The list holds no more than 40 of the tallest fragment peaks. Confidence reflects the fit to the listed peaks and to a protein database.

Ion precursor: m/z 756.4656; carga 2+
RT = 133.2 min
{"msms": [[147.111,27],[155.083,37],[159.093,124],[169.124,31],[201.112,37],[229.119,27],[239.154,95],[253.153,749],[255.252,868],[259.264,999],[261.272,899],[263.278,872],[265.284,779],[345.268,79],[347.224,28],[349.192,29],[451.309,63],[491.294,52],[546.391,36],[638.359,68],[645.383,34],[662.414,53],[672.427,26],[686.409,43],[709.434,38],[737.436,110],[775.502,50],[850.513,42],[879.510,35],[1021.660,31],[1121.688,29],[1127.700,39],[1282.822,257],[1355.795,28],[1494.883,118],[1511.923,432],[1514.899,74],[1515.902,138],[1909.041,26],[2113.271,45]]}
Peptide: [TMTpro]-WFVLK[TMTpro]PN, more likely than not
Peak labels: 159.093 = immonium W; 491.294 = b1; 638.359 = b2; 645.383 = y3-17; 662.414 = y3; 709.434 = a3; 737.436 = b3; 775.502 = y4; 850.513 = b4; 1282.822 = b5; 1511.923 = p

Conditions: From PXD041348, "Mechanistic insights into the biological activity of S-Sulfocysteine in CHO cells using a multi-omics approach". Sample: Cricetulus griseus. Conditions of this sample: run type: fraction series; strain: CHO-K1 GS; material: cells; extract: tryptic peptides, high pH reversed-phase fraction; fraction: fraction 4. The digest was prepared with trypsin. Recorded on timsTOF Pro.